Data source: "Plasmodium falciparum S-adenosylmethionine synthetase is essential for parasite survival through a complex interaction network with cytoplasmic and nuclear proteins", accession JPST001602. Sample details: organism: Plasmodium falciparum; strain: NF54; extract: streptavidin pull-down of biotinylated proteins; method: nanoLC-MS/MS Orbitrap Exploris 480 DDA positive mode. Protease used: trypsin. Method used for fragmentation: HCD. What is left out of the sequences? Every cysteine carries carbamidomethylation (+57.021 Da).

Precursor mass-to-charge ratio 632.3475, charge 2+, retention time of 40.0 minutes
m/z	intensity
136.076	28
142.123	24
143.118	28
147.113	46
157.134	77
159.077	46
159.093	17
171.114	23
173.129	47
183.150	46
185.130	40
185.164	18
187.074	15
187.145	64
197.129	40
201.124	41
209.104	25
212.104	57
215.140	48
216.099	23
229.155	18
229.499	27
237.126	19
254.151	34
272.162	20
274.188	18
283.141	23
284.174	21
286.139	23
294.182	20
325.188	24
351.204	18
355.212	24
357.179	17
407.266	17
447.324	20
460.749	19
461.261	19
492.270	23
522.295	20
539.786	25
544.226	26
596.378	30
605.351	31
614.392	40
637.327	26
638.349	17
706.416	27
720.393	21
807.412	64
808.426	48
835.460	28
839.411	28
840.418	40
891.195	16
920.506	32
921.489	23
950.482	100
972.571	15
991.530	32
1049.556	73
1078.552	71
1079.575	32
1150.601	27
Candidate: LTVDEALDIFK - confident, 99%
Elemental formula: C58H94N12O19; Precursor mass error: +3.7 ppm; Cleavages seen: 9 of 10; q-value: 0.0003; Neutral mass: 1262.680 Da; Termini: one end was not made by the enzyme; Residues whose order the peaks leave open: A6-L7
Explained peaks: 147.11 (y1), 187.15 (a2), 197.13 (b2-H2O), 215.14 (b2), 294.18 (y2), 407.27 (y3), 522.30 (y4), 706.42 (y6), 835.46 (y7), 839.41 (b8-H2O), 950.48 (y8), 1049.56 (y9), 1150.60 (y10)